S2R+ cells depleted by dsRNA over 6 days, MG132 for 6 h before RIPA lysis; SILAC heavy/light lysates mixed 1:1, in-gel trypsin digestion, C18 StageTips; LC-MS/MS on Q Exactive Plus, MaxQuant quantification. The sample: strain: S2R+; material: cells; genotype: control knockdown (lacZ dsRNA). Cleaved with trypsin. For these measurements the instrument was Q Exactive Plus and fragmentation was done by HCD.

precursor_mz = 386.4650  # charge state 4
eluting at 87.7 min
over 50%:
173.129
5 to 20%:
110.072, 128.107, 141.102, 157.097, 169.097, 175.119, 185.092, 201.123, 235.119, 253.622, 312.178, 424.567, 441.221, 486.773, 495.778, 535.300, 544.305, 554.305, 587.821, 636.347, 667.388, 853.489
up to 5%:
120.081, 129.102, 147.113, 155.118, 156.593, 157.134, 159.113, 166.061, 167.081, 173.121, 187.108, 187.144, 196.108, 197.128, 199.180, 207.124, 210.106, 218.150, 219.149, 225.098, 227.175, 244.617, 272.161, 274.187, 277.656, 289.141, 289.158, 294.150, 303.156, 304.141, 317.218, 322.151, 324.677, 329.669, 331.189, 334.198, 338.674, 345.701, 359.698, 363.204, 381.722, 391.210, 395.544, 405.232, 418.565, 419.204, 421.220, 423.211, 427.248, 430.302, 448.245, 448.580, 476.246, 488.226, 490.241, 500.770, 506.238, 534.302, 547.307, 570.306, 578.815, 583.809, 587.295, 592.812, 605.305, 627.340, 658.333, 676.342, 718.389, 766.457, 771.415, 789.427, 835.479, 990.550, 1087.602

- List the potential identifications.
  SIAPSPHSVLLEHR
Probability correct: 99%

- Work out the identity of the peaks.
  a2 173.129, b2 201.123, y11(3+) 424.567, y4 554.305, y2 312.178, y9(2+) 544.305, y8(2+) 495.778, y5 667.388, y3 441.221, y7 853.489, y1 175.119, internal AP-CO 141.102, internal PH 235.119, y10(2+) 587.821, imm(H) 110.072, internal PS-CO 157.097, y11(2+) 636.347, y9-H2O(2+) 535.300, internal AP 169.097, internal PS 185.092, y8-H2O(2+) 486.773, y6 766.457, y10-H2O(2+) 578.815, y9(3+) 363.204, internal SV 187.108, y5(2+) 334.198, internal SPH 322.151, internal SPH-H2O 304.141, internal PSPHSV 605.305, internal HS 225.098, internal PSPH 419.204, y4(2+) 277.656, y8 990.550, y7(2+) 427.248, internal PH-CO 207.124, internal PSPHS 506.238, internal LL-CO 199.180, y11-H2O(2+) 627.340, y2(2+) 156.593, y12(3+)+i 448.580, b3 272.161, internal SV-CO 159.113, y7-H2O 835.479, y3-H2O 423.211, y12(3+) 448.245, y9 1087.602, internal LL 227.175, internal PHSVL 534.302, internal PHSV 421.220, internal PS-H2O 167.081